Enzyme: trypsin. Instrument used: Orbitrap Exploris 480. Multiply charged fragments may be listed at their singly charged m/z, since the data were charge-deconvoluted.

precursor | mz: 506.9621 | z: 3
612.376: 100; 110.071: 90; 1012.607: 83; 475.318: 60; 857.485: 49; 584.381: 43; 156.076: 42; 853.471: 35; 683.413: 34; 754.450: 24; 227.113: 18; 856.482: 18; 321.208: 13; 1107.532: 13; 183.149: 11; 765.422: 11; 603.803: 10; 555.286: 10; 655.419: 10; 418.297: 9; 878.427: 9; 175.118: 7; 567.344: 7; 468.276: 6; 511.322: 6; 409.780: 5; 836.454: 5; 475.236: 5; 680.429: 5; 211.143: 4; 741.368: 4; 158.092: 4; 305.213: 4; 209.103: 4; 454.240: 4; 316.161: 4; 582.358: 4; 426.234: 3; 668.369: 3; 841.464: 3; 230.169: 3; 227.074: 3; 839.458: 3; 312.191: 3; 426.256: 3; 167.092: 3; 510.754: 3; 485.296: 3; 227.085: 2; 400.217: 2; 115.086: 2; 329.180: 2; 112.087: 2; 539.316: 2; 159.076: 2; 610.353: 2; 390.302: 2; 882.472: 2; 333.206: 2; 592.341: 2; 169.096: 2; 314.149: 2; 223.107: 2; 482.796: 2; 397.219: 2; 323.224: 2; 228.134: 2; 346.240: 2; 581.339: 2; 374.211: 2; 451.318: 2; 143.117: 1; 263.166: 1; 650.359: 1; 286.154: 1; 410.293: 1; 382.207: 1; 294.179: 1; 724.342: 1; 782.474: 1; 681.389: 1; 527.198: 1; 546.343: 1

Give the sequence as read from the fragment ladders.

At charge 3+, a precursor m/z of 506.9621 gives a neutral mass of 1517.864 Da.

y ladder, read from the C-terminal end, beginning with water plus a proton (19.018):
y1 156.076: +137.058 = H
y2 227.113: +71.037 = A
y4 397.219: +170.106 = a gap consistent with A + V, or G + L/I
y5 454.240: +57.021 = G
y6 555.286: +101.046 = T
y7 668.369: +113.083 = L/I
y8 765.422: +97.053 = P
y9 836.454: +71.032 = A
Intact peptide (MH+) less the final y ion: 682.42 = a gap, left open

b ladder as read from the N-terminus, with a proton (1.007) as the base:
b1 418.297: +417.290 = L/I with the terminal +304.21
b2 475.318: +57.021 = G
b3 612.376: +137.058 = H
b4 683.413: +71.037 = A
b5 754.450: +71.037 = A

From these steps alone: [+304.2071]-LGHAAPLTG{170.106}AH. I and L are not distinguished.

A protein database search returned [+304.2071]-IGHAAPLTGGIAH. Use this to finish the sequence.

170.106 Da is GI, whose residues add up to 170.106.
Whole peptide: calculated 1517.864 Da, measured 1517.864.

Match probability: 99%
Peak labels: 110.07 -> imm. H, 156.08 -> y1, 159.08 -> int(TG), 169.10 -> int(AP), 183.15 -> int(PL-CO), 209.10 -> y2-H2O, 211.14 -> int(PL), 227.11 -> y2, 228.13 -> int(GGI), 294.18 -> int(PLT-H2O), 305.21 -> intact tag, 312.19 -> int(PLT), 329.18 -> int(LTGG), 333.21 -> b4-H2O++, 374.21 -> y8-H2O++, 390.30 -> a1, 397.22 -> y4, 418.30 -> b1, 426.23 -> int(PLTGG), 426.26 -> b6++, 454.24 -> y5, 475.32 -> b2, 482.80 -> b7++, 539.32 -> int(PLTGGI), 555.29 -> y6, 581.34 -> b10-H2O++, 584.38 -> a3, 612.38 -> b3, 650.36 -> y7-H2O, 655.42 -> a4, 668.37 -> y7, 683.41 -> b4, 754.45 -> b5, 765.42 -> y8, 836.45 -> y9